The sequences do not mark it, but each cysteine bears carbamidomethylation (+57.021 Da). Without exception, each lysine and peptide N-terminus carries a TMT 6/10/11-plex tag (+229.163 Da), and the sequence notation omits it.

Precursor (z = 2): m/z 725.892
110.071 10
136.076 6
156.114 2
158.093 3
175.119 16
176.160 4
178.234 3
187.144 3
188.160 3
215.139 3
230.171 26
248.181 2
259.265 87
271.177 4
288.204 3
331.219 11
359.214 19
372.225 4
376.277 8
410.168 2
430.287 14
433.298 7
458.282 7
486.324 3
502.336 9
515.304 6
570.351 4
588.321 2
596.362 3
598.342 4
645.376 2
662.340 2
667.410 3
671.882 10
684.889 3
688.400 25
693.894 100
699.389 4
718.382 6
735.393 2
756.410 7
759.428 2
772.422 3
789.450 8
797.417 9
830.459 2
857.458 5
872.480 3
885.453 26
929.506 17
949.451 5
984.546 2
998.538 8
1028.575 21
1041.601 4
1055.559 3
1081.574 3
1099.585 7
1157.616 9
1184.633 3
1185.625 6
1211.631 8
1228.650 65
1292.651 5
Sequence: EVGM[Oxidation]TGEITLR
Confidence: 99%
Formula: C58[13C]4H108N15[15N]O21S | Monoisotopic mass: 1449.7700 Da | Backbone bonds with an ion: 8 of 10 | Order not shown by the fragments: G6-E7, I8-T9
Peak assignments:
110.071 10 none
136.076 6 none
156.114 2 none
158.093 3 y1-NH3
175.119 16 y1
176.160 4 none
178.234 3 none
187.144 3 none
188.160 3 none
215.139 3 none
230.171 26 cleaved tag
248.181 2 none
259.265 87 none
271.177 4 y2-NH3
288.204 3 y2
331.219 11 a1
359.214 19 b1
372.225 4 y3-NH3
376.277 8 none
410.168 2 none
430.287 14 a2
433.298 7 none
458.282 7 b2
486.324 3 none
502.336 9 y4
515.304 6 b3
570.351 4 none
588.321 2 none
596.362 3 none
598.342 4 b4-CH4SO
645.376 2 none
662.340 2 b4
667.410 3 none
671.882 10 none
684.889 3 none
688.400 25 y6
693.894 100 prec-CH4SO++
699.389 4 b5-CH4SO
718.382 6 none
735.393 2 none
756.410 7 b6-CH4SO
759.428 2 none
772.422 3 y7-NH3
789.450 8 y7
797.417 9 none
830.459 2 none
857.458 5 none
872.480 3 y8-CH4SO
885.453 26 b7-CH4SO
929.506 17 y9-CH4SO
949.451 5 b7
984.546 2 none
998.538 8 b8-CH4SO
1028.575 21 y10-CH4SO
1041.601 4 none
1055.559 3 none
1081.574 3 none
1099.585 7 b9-CH4SO
1157.616 9 none
1184.633 3 none
1185.625 6 none
1211.631 8 none
1228.650 65 none
1292.651 5 none

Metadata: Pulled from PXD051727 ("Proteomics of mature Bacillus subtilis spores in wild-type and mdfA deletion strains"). Sample species: Bacillus subtilis PY79. Conditions of this sample: strain: PY79; material: mature spores; extract: high pH reversed-phase peptide fraction; fraction: 2. Proteolysis was carried out with trypsin. Measured on Orbitrap Fusion.